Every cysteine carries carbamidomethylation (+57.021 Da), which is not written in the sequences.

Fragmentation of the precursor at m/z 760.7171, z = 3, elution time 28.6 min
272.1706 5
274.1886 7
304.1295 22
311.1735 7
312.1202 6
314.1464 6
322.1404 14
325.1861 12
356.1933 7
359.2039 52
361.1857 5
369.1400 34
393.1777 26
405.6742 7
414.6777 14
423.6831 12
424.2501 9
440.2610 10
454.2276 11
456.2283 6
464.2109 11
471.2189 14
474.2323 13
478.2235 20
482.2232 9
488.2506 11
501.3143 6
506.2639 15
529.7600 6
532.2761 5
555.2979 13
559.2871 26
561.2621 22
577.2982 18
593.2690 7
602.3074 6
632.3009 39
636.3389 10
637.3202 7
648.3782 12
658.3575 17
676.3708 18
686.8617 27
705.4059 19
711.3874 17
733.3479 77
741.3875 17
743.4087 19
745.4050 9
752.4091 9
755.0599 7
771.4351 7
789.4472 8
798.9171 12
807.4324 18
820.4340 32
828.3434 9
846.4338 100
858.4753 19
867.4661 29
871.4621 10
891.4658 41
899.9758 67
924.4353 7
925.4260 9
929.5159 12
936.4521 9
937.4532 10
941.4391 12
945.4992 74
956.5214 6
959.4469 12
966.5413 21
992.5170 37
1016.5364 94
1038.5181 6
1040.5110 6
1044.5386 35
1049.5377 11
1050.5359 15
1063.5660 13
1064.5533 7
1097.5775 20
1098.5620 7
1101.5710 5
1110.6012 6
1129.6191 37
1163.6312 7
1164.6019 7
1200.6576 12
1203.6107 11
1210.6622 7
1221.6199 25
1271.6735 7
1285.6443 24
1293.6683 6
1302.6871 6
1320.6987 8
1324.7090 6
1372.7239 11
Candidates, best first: {"[Gln->pyro-Glu]-QAEGLGQQITGLNEQLEQGRK": 0.90}
Chemical formula: C95H158N30O35 | Mass error: -9.3 ppm | Explained intensity: 20% | Cleavages seen: 12 of 20 | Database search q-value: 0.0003 | Protein: Adventurous-gliding motility protein Z (aglZ, Q1D823) | Residues: 1064-1084 | Stretches of unproven order: Q1-A2, G11-L12, Q15-K21
Peaks accounted for: 899.9758 y16++, 891.4658 y16-NH3++, 369.1400 b4, 686.8617 y12++, 858.4753 y7, 743.4087 y13++, 807.4324 y14++, 798.9171 y14-NH3++, 1049.5377 y19++, 454.2276 a5, 464.2109 b5-H2O, 1372.7239 y12, 871.4621 y15++, 636.3389 y11++, 482.2232 b5, 755.0599 parent-NH3+++, 1271.6735 y11, 1293.6683 b13, 312.1202 b3, 956.5214 y17++, 1101.5710 y9
Probably mixed in: QTGDGGTQTLVGTATADGFQVVR (3+), giving 274.1886 y2, 501.3143 y4, 705.4059 y6, 820.4340 y7, 959.4469 b10, 992.5170 y9, 1164.6019 y11, 1221.6199 y12, 1320.6987 y13

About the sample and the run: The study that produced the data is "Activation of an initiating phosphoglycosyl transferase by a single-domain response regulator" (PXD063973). The sample was taken from Myxococcus xanthus DK 1622. Experimental condition: strain: DK1622 background; material: cells. Peptides were produced with trypsin as the protease. Spectra were acquired by HCD fragmentation; the instrument was Orbitrap Exploris 480.